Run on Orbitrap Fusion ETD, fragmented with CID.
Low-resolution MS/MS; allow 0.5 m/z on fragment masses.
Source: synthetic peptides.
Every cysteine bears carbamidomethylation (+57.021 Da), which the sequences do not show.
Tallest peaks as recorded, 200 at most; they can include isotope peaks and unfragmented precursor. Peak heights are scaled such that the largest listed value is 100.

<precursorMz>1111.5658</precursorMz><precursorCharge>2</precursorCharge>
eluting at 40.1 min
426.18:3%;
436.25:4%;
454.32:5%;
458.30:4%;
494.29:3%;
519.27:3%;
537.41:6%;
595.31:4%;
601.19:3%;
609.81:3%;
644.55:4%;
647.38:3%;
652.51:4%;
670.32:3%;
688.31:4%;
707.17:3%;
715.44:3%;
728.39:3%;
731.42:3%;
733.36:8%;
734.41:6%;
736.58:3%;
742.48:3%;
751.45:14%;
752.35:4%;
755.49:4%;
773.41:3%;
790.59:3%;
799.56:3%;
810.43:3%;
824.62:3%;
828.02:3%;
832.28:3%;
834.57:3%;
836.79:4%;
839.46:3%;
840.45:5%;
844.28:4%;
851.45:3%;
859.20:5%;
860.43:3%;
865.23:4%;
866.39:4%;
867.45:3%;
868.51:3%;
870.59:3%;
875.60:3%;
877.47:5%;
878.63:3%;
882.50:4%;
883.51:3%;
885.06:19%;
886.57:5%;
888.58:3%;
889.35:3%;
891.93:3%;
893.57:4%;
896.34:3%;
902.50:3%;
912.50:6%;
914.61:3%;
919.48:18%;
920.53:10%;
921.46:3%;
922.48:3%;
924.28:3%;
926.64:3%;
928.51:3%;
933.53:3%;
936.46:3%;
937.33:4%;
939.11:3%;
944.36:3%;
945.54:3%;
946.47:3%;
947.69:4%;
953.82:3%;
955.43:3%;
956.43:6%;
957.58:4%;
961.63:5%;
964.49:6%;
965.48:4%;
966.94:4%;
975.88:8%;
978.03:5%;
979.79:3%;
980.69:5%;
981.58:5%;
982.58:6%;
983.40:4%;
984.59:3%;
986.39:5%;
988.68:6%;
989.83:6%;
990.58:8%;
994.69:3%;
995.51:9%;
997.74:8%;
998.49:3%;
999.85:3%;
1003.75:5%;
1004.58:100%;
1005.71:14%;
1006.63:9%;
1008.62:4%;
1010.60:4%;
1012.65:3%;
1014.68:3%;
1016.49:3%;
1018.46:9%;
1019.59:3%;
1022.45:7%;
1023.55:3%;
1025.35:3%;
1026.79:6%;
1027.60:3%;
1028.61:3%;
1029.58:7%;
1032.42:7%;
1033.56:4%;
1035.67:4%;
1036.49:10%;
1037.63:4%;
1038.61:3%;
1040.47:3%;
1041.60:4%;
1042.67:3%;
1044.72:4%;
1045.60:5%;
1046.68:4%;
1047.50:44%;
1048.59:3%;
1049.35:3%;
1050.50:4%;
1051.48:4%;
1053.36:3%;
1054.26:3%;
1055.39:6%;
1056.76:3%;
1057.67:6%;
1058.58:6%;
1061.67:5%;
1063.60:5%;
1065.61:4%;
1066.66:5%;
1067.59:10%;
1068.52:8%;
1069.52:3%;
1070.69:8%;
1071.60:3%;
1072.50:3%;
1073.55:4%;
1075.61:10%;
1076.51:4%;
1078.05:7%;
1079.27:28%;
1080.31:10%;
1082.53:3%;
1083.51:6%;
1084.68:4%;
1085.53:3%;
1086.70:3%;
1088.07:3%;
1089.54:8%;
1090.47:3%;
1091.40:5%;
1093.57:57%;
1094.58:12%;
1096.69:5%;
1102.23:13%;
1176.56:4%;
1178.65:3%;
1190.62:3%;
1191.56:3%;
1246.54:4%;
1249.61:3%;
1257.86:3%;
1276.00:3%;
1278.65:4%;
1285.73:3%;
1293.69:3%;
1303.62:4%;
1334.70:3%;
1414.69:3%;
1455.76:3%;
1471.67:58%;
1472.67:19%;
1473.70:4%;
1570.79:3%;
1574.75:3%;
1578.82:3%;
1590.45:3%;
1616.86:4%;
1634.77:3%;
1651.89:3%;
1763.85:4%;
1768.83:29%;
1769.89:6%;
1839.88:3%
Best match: TLPAAPTVPQDVISTSNSSSHL
Est. probability: 0.98
Next best: none found
Mods: none
Elemental formula: C95H156N26O35
Calculated mass: 2221.1226 Da
Intensity explained: 30%
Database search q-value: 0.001
Observed mass: 2221.117 Da
Ion assignments:
- 436.25: b5-H2O
- 454.32: b5
- 731.42: y7
- 751.45: b8
- 752.35: b8 iso1
- 832.28: y8
- 885.06: y17^2
- 919.48: y9
- 920.53: y9 iso1
- 995.51: y20-H2O^2
- 1004.58: y20^2
- 1032.42: y10
- 1033.56: y10 iso1
- 1073.55: b11-H2O
- 1102.23: parent-H2O^2
- 1190.62: b12
- 1191.56: b12 iso1
- 1246.54: y12
- 1285.73: b13-H2O
- 1303.62: b13
- 1471.67: y14
- 1472.67: y14 iso1
- 1570.79: y15
- 1578.82: b16
- 1768.83: y17
- 1769.89: y17 iso1
- 1839.88: y18